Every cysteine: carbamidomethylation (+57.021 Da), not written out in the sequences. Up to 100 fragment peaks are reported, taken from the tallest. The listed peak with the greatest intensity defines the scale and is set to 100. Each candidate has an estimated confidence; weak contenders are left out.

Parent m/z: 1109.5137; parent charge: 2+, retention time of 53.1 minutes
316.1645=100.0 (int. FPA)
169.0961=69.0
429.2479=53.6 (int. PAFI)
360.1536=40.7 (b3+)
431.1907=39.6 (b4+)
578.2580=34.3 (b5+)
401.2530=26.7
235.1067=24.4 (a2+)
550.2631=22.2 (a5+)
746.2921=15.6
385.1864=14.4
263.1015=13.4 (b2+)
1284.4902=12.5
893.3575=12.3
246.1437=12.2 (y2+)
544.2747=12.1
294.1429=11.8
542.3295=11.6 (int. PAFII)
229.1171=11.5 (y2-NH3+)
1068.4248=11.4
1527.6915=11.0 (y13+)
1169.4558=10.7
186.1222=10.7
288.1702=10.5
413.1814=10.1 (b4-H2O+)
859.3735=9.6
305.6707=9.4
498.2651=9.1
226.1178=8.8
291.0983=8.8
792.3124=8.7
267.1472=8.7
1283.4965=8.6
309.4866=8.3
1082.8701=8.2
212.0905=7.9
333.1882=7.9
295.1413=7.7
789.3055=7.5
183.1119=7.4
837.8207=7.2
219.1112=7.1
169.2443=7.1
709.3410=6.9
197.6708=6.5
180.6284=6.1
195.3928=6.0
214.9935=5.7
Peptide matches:
1. DFPAFIITDDKGNDFFENL - highly likely, 90%
Modifications: none; Chemical formula: C103H144N22O33; Monoisotopic mass: 2217.0266 Da; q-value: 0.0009; Species: Flavobacterium johnsoniae; Precursor neutral mass: 2217.013 Da; Residues the ladder does not order: D1-F2, I7-E17, N18-L19

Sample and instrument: Species sampled: Flavobacterium johnsoniae UW101. Recorded for this sample: strain: UW101; material: soluble fraction; extract: SDS-PAGE gel bands, trypsin digest. Proteins were proteolysed with trypsin. Acquired on Orbitrap Fusion Lumos.